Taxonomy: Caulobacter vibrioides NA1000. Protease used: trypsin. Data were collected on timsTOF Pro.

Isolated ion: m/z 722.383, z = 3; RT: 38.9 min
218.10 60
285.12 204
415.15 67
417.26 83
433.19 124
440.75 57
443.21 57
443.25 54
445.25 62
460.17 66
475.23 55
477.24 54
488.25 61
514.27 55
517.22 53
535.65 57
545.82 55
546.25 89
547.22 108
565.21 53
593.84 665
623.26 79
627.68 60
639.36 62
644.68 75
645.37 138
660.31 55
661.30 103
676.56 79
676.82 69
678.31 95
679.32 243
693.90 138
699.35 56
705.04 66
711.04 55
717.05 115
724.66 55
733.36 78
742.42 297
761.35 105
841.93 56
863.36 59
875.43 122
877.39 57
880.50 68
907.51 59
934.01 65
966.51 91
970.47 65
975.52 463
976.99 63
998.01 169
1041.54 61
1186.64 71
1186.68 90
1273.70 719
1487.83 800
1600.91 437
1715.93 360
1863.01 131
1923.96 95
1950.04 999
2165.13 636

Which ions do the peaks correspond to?
mz,ion
645.37,y6
742.42,y7
1186.68,y11
593.84,y11++
1273.70,y12
693.90,y13++
1487.83,y14
1600.91,y15
1715.93,y16
1863.01,y17
1950.04,y18
975.52,y18++
678.31,b6
966.51,y18-H2O++
285.12,b3-H2O
547.22,b5-H2O
660.31,b6-H2O
761.35,b7-H2O
2165.13,parent
443.25,internal DLTL
445.25,internal PPLH

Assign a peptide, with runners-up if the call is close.
1) SQSFDLTLSPPLHPSQAALR, probability 99%

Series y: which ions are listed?
y6, y7, y11, y12, y13, y14, y15, y16, y17 and y18.